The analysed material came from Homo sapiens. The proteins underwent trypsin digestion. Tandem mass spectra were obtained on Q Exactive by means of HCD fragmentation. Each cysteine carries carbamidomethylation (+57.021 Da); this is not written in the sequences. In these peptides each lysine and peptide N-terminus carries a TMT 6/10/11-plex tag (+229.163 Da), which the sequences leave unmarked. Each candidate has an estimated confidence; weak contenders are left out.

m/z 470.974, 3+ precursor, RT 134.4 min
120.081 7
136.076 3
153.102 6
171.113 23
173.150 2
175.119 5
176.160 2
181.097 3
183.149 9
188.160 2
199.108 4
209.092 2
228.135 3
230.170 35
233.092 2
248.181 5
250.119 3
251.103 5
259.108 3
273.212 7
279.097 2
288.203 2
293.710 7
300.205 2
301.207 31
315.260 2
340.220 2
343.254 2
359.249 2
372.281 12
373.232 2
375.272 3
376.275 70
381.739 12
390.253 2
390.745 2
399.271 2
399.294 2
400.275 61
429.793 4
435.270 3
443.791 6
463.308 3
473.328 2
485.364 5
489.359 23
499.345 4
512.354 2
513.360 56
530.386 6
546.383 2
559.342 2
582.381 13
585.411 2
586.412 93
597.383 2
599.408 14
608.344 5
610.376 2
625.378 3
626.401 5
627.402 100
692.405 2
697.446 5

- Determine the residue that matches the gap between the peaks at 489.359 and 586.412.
  The gap is 97.053, which matches proline (P), residue mass 97.053.

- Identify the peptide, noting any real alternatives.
  AVLNPTPIK
Probability correct: 0.99
Alternatives: none found

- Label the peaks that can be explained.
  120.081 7 ?
136.076 3 ?
153.102 6 ?
171.113 23 internal PT-CO
173.150 2 ?
175.119 5 ?
176.160 2 ?
181.097 3 internal PT-H2O
183.149 9 ?
188.160 2 ?
199.108 4 internal PT
209.092 2 ?
228.135 3 internal LN
230.170 35 whole tag
233.092 2 ?
248.181 5 ?
250.119 3 ?
251.103 5 ?
259.108 3 ?
273.212 7 a1
279.097 2 ?
288.203 2 ?
293.710 7 y3(2+)
300.205 2 ?
301.207 31 b1
315.260 2 ?
340.220 2 ?
343.254 2 ?
359.249 2 y1-NH3
372.281 12 a2
373.232 2 ?
375.272 3 ?
376.275 70 y1
381.739 12 ?
390.253 2 ?
390.745 2 ?
399.271 2 ?
399.294 2 ?
400.275 61 b2
429.793 4 ?
435.270 3 ?
443.791 6 ?
463.308 3 ?
473.328 2 ?
485.364 5 a3
489.359 23 y2
499.345 4 ?
512.354 2 ?
513.360 56 b3
530.386 6 ?
546.383 2 ?
559.342 2 ?
582.381 13 ?
585.411 2 ?
586.412 93 y3
597.383 2 ?
599.408 14 a4
608.344 5 ?
610.376 2 b4-NH3
625.378 3 ?
626.401 5 ?
627.402 100 b4
692.405 2 ?
697.446 5 ?

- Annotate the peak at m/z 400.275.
  m/z 400.275 is b2: the first 2 residues (AV), charge 1+.

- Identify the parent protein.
  Rho-related GTP-binding protein RhoG (RHOG, P84095), residues 175 to 183.

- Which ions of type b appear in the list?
  b1, b2, b3 and b4.

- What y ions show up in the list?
  y1, y2 and y3.